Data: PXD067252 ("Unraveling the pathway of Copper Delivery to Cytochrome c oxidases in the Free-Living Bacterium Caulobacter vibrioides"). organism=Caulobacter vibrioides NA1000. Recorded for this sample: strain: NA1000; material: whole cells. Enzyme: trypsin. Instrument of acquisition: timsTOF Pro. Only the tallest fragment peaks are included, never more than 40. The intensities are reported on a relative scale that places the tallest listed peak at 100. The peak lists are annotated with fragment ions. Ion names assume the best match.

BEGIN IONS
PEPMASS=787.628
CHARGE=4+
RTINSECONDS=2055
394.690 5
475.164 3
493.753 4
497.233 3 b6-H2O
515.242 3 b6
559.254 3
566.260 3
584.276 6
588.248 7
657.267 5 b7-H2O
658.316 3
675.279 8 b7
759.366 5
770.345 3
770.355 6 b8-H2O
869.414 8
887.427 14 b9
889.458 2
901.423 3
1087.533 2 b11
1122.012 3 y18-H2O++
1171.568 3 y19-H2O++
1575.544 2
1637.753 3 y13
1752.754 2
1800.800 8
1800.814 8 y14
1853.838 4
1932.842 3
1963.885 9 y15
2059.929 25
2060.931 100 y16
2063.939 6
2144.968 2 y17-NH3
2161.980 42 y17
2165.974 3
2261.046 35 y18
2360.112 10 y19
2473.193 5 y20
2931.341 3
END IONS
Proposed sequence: TVGADAC[Carbamidomethyl]LVVTPYYNRPSQEGMYQHYK
Est. probability: 0.90
Modified residues: carbamidomethylation on C7 | Chemical formula: C139H207N37O43S2 | Calculated monoisotopic mass: 3146.4590 Da | Intensity explained: 70% | Backbone bonds with an ion: 9 of 26 | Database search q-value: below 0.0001 | Source protein: 4-hydroxy-tetrahydrodipicolinate synthase (dapA, Q9A900) | Organism: Caulobacter vibrioides | Neutral mass: 3146.483 Da | Order taken from the database: T1-A6, N15-K27